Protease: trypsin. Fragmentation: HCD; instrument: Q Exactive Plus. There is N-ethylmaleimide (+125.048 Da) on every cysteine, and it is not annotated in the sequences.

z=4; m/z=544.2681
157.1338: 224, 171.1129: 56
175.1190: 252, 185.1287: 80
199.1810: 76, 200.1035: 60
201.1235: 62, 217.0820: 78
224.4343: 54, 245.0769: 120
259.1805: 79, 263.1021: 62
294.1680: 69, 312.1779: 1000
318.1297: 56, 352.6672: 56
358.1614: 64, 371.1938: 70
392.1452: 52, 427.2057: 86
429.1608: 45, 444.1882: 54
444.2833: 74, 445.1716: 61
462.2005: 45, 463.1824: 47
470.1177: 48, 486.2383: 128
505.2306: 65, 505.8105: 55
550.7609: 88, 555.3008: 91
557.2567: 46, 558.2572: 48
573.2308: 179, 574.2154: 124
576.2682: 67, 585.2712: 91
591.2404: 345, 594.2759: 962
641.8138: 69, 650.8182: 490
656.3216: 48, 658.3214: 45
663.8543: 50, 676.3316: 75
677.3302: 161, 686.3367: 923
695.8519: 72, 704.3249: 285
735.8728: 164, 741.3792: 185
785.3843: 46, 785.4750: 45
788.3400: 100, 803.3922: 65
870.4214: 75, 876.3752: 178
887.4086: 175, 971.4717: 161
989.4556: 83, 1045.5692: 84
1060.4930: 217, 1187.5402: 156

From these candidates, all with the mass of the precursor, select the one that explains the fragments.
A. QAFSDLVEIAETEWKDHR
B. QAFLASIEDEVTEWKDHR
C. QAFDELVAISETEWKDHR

Best fit: C
b and y ions with a match: 11 for A, 10 for B and 20 for C.

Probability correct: 99%
Fragment matches: 157.1338 [int AI-CO]; 171.1129 [int VA]; 175.1190 [y1]; 185.1287 [int AI]; 200.1035 [b2]; 201.1235 [int IS]; 217.0820 [int SE]; 245.0769 [int DE]; 263.1021 [int FD]; 294.1680 [y2-H2O]; 312.1779 [y2]; 318.1297 [int SET]; 358.1614 [int DEL]; 371.1938 [y5++]; 392.1452 [int FDE]; 427.2057 [y3]; 444.1882 [b4-H2O]; 445.1716 [b4-NH3]; 462.2005 [b4]; 463.1824 [int AFDE]; 486.2383 [y7++]; 505.2306 [int FDEL]; 550.7609 [y8++]; 555.3008 [y4]; 573.2308 [b5-H2O]; 574.2154 [b5-NH3]; 585.2712 [y9-H2O++]; 591.2404 [b5]; 594.2759 [y9++]; 641.8138 [y10-H2O++]; 650.8182 [y10++]; 676.3316 [a6]; 677.3302 [y11-H2O++]; 686.3367 [y11++]; 704.3249 [b6]; 735.8728 [y12++]; 741.3792 [y5]; 785.3843 [b7-H2O]; 803.3922 [b7]; 870.4214 [y6]; 971.4717 [y7]; 1187.5402 [y9]